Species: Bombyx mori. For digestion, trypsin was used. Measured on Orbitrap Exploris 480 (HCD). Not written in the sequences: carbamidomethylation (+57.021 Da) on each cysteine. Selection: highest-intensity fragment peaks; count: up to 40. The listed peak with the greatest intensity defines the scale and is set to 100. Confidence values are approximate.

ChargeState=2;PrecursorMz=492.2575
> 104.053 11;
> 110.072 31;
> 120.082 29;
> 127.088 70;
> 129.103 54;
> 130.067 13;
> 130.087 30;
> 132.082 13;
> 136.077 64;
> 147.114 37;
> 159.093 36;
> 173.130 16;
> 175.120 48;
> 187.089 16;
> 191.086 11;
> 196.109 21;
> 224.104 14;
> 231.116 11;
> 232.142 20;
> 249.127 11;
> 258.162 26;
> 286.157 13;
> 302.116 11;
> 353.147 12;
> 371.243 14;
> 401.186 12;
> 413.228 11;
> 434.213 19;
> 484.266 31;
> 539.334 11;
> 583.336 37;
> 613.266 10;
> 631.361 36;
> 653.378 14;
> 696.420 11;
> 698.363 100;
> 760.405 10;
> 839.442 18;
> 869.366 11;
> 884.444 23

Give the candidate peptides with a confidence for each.
VWDVAHTR (high, 99%)

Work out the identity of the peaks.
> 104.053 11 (?);
> 110.072 31 (immonium H);
> 120.082 29 (?);
> 127.088 70 (?);
> 129.103 54 (?);
> 130.067 13 (?);
> 130.087 30 (?);
> 132.082 13 (?);
> 136.077 64 (?);
> 147.114 37 (?);
> 159.093 36 (immonium W);
> 173.130 16 (?);
> 175.120 48 (y1);
> 187.089 16 (?);
> 191.086 11 (?);
> 196.109 21 (?);
> 224.104 14 (?);
> 231.116 11 (?);
> 232.142 20 (?);
> 249.127 11 (?);
> 258.162 26 (a2);
> 286.157 13 (b2);
> 302.116 11 (?);
> 353.147 12 (?);
> 371.243 14 (?);
> 401.186 12 (b3);
> 413.228 11 (y3);
> 434.213 19 (y7-NH3²⁺);
> 484.266 31 (y4);
> 539.334 11 (?);
> 583.336 37 (y5);
> 613.266 10 (?);
> 631.361 36 (?);
> 653.378 14 (?);
> 696.420 11 (?);
> 698.363 100 (y6);
> 760.405 10 (?);
> 839.442 18 (?);
> 869.366 11 (?);
> 884.444 23 (y7)

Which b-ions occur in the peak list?
b2 and b3.

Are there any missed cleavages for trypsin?
Count: 0.

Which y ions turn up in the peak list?
y1, y3, y4, y5, y6 and y7.

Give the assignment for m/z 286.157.
The peak at m/z 286.157 comes from b2, that is, the first 2 residues (VW), charge 1+.